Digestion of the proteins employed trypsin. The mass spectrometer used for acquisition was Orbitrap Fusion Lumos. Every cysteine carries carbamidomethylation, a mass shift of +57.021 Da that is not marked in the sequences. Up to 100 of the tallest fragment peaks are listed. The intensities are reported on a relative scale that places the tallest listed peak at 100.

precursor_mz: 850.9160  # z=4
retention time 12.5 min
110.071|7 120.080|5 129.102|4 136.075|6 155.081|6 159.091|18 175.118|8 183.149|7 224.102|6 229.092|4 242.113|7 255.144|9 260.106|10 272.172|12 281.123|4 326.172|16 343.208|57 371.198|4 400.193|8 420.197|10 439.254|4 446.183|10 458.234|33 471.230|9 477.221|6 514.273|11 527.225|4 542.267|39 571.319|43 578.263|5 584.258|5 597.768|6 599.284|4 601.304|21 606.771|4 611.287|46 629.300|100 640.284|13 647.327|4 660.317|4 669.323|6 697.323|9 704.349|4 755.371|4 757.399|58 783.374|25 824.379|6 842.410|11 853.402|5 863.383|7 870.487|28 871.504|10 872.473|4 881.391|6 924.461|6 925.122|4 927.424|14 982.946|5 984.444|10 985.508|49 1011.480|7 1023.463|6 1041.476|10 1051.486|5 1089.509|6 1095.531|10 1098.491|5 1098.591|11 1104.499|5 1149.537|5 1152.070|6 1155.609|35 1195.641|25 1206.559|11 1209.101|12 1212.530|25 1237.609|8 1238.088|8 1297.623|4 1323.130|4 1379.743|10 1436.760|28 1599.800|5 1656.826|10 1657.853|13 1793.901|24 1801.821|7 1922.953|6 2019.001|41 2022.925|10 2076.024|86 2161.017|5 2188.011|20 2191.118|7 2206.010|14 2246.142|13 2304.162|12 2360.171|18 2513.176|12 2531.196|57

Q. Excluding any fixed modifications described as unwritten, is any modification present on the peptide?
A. No modifications to list.

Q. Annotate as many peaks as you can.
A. 629.30 [b6], 2076.02 [y20], 757.40 [y6], 343.21 [y3], 2531.20 [b29], 985.51 [y8], 611.29 [b6-18], 571.32 [y5], 2019.00 [y19], 542.27 [b5], 458.23 [y4], 870.49 [y7], 1436.76 [y13], 1212.53 [b15], 1195.64 [y10], 783.37 [b8], 1793.90 [y16], 601.30 [a6], 2188.01 [b26-18], 2360.17 [y24], 159.09 [Imm-W], 326.17 [int. PID], 927.42 [b10], 2206.01 [b26], 2246.14 [y22], 272.17 [y2], 1209.10 [y25^2+], 2513.18 [b29-18], 514.27 [a5], 1098.59 [y9], 984.44 [b11], 1041.48 [b12], 420.20 [int. PGAHG], 1656.83 [y15], 1379.74 [y12], 255.14 [y2-17], 471.23 [b4], 400.19 [b3], 1237.61 [y26^2+], 175.12 [y1], 1801.82 [b22], 110.07 [Imm-H], 242.11 [int. SPG], 597.77 [b15-18^2+], 155.08 [int. PG], 1152.07 [y23^2+], 1023.46 [b12-18], 136.08 [Imm-Y], 924.46 [y17-17^2+], 224.10 [int. SPG-18], 1051.49 [b25-17^2+], 1599.80 [y14], 578.26 [b14^2+], 1098.49 [b13], 982.95 [b23^2+], 606.77 [b15^2+], 229.09 [int. GGGG], 439.25 [int. PIDL]

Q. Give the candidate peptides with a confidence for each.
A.
#1 RNEAASPGSGGGGGGLGPGAHGYGPSPIDLWLDAPR, almost certain

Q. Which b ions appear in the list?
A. b3, b4, b5, b6, b8, b10, b11, b12, b13, b14, b15, b22, b23, b26 and b29.